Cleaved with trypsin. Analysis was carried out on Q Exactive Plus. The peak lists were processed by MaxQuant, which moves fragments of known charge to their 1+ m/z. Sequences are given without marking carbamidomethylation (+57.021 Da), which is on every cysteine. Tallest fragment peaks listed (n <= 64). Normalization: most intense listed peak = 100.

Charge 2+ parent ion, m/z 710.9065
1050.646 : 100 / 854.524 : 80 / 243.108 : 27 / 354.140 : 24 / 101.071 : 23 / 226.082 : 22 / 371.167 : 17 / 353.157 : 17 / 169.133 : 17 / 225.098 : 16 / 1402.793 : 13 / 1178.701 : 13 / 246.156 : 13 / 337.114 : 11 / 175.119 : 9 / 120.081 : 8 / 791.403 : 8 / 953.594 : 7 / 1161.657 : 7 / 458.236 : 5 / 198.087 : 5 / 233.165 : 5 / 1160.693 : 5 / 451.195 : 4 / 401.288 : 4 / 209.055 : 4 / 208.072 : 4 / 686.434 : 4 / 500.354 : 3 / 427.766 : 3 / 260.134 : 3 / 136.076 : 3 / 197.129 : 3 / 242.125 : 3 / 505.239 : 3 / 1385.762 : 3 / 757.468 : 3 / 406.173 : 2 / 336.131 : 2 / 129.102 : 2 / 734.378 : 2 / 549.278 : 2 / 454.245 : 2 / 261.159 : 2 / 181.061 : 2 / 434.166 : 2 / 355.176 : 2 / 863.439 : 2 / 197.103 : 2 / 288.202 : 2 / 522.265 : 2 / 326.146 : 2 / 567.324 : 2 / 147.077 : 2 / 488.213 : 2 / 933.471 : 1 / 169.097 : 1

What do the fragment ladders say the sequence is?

Precursor (2+) at m/z 710.9065: neutral mass 1419.798 Da.

y series, read from the C-terminus, beginning at water plus a proton (19.018):
y1 175.119: +156.101 = R
y2 288.202: +113.083 = L/I
y3 401.288: +113.086 = L/I
y4 500.354: +99.066 = V
y5 686.434: +186.080 = W
y6 757.468: +71.034 = A
y7 854.524: +97.056 = P
y8 953.594: +99.070 = V
y9 1050.646: +97.052 = P
y10 1178.701: +128.055 = Q
Last y ion to MH+: 242.10 = a gap (could be N + Q, in either order)

b ions in order from the N-terminus, measured from a proton (1.007):
b2 243.108: +242.101 = a gap (could be N + Q, in either order)
b3 371.167: +128.059 = Q

These steps get as far as [242.101 Da]QPVPAWVLLR, leaving the gaps open. Mass does not tell L from I, so L stands for either.

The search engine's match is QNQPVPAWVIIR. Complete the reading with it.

- QN: calculated 242.102, observed 242.101
Calculated mass 1419.799 Da; observed 1419.798 Da.

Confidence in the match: very high, 99%
Labelled peaks: {"101.071": "a1", "169.097": "PA internal", "169.133": "PV-CO internal", "175.119": "y1", "197.129": "PV internal", "225.098": "b2-H2O", "226.082": "b2-NH3", "243.108": "b2", "288.202": "y2", "353.157": "b3-H2O", "354.140": "b3-NH3", "355.176": "PAW internal", "371.167": "b3", "401.288": "y3", "427.766": "y7++", "451.195": "b4-NH3", "454.245": "VPAW internal", "500.354": "y4", "549.278": "b5-H2O", "567.324": "PAWVI internal", "686.434": "y5", "757.468": "y6", "854.524": "y7", "953.594": "y8", "1050.646": "y9", "1178.701": "y10"}